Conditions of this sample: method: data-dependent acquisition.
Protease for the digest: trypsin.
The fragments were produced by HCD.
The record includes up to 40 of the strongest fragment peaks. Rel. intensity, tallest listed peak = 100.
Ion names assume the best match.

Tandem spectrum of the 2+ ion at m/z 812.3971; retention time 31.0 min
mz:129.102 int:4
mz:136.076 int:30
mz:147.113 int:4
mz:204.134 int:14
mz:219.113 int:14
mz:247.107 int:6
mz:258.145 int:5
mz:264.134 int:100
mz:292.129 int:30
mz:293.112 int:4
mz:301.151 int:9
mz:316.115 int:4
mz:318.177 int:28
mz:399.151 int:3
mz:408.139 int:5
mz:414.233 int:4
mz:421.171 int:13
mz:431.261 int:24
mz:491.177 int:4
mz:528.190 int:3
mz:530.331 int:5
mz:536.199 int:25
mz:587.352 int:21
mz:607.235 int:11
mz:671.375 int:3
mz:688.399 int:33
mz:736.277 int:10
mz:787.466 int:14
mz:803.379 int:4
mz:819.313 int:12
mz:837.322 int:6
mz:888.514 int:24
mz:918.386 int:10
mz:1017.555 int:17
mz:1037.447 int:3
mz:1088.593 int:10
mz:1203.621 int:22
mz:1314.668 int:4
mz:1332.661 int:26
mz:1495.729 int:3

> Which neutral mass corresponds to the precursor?
1622.780 Da, where the mass equals 2 times (m/z − 1.00728).

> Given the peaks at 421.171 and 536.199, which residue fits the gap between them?
The step is 115.028; aspartate (D) has residue mass 115.027 and matches it.

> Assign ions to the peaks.
* 264.134 = a2
* 688.399 = y7
* 292.129 = b2
* 136.076 = Y immonium
* 318.177 = y3
* 1332.661 = y13
* 536.199 = b4
* 888.514 = y9
* 431.261 = y4
* 1203.621 = y12
* 587.352 = y6
* 1017.555 = y10
* 787.466 = y8
* 204.134 = y2
* 421.171 = b3
* 819.313 = b7-18
* 607.235 = b5
* 918.386 = b8-18
* 736.277 = b6
* 1088.593 = y11
* 301.151 = y3-17
* 837.322 = b7
* 258.145 = int VTG
* 530.331 = y5
* 408.139 = int YED
* 414.233 = y4-17
* 316.115 = int EDA
* 293.112 = int YE
* 129.102 = y1-18
* 147.113 = y1
* 1495.729 = y14
* 671.375 = y7-17
* 1037.447 = b9

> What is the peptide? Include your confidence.
(+57.02)-AYEDAETVTGVINGK (fairly high)